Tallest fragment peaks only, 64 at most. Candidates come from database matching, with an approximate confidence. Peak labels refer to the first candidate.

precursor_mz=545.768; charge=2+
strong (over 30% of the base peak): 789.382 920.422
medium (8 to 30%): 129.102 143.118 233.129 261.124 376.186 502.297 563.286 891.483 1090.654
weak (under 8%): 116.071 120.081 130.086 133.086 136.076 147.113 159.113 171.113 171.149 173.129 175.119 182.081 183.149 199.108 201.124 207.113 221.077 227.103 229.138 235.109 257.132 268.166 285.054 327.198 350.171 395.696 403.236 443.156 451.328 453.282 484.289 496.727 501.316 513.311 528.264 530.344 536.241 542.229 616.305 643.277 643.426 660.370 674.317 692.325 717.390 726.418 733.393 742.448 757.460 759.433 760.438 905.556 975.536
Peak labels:
147.113: y1
563.286: y5
692.325: y6
789.382: y7
920.422: y8
171.113: b2
129.102: y1-H2O
130.086: y1-NH3
674.317: y6-H2O
143.118: a2
199.108: int PE-CO
227.103: int PE
542.229: int PEPSM
643.277: int PEPSMT
Peptide: AVMPEPSMTK
Estimated confidence: very strong
Modified residues: none; Molecular formula: C46H79N11O15S2; Cleavages seen: 5 of 9; Protein match: Protein SON (SON, P18583); Order not fixed by the main ion series: A1-V2, P6-T9
Apparently also in the isolation window: SVYVLVRQK (2+, m/z 546.33): b3 350.171, y4 530.344, y5 643.426, y7 905.556

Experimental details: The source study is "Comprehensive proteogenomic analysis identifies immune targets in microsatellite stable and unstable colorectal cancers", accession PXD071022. Sample origin: Homo sapiens. Sample details: material: primary tumor tissue (colon); clinical group: colorectal adenocarcinoma; extract: HLA class I peptides (W6/32 immunoprecipitation). The workflow contained no protease digestion step. Mass spectrometer: Orbitrap Ascend.